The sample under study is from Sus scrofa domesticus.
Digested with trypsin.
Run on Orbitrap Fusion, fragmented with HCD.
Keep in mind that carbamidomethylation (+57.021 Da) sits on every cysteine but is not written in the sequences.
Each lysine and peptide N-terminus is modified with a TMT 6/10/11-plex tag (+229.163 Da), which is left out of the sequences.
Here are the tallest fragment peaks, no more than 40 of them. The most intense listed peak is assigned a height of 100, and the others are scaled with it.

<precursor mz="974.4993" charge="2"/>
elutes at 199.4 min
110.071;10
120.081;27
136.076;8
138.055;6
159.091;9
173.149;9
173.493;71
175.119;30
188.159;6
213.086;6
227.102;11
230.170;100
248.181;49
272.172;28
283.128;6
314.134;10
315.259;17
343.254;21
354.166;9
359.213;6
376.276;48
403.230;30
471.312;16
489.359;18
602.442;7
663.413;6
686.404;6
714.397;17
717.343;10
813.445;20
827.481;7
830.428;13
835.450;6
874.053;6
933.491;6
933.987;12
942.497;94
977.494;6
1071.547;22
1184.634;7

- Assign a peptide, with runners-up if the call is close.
  LQNEIEDLM[+15.9949]VDVER, 99%

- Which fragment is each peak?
  y1 +R 175.119, y3 +VE 403.230, b1 +L 343.254, b2 +Q 471.312, b4 +NE 714.397, b5 +I 827.481, b7 +ED 1071.547, b8 +L 1184.634, y7-CH4SO 813.445, a1 315.259, a4 686.404, prec-CH4SO 2+ 942.497, tag ion 230.170

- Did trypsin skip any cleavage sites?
  The peptide contains none.

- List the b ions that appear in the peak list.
  b1, b2, b4, b5, b7 and b8.